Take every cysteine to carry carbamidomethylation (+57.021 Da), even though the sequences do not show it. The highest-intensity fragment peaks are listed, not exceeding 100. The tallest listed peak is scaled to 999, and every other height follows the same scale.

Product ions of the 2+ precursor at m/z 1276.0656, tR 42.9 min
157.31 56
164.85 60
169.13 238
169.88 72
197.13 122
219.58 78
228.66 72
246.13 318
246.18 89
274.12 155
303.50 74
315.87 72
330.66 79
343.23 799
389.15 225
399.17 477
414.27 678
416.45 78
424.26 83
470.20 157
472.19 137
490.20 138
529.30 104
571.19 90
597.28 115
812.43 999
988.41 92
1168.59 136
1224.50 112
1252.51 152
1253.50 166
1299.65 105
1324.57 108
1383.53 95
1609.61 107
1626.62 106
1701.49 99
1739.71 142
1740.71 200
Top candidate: CLDTYADFEHMEGGIPWDAPVK
How sure: 0.99
Mods: only the fixed ones; Monoisotopic mass: 2550.1195 Da; Precursor error: -1.1 ppm; Explained intensity: 75%; Bond coverage: 11 of 21; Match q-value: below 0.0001; Organism: Flavobacterium johnsoniae; Order taken from the database: C1-L2, Y5-H10, E12-G14, P16-W17, V21-K22
Labelled peaks: 812.43: y7; 343.23: y3; 414.27: y4; 399.17: internal-PWD; 246.13: a2; 169.13: internal-PV-CO; 389.15: b3; 1740.71: b15 isotope; 470.20: internal-PWDA; 274.12: b2; 1739.71: b15; 490.20: b4; 472.19: b4-H2O; 1168.59: y11; 197.13: internal-PV; 1626.62: b14; 1299.65: y12; 529.30: y5; 1383.53: b11; 246.18: y2

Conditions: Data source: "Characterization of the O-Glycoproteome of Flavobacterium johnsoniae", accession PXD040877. This one is from Flavobacterium johnsoniae UW101. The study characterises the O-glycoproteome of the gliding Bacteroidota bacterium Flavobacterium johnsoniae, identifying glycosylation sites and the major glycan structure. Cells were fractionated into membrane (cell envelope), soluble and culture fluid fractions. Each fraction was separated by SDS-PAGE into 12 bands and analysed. Experimental condition: strain: UW101; extract: SDS-PAGE gel bands, trypsin digest. The protease here was trypsin. MS used: Orbitrap Fusion Lumos.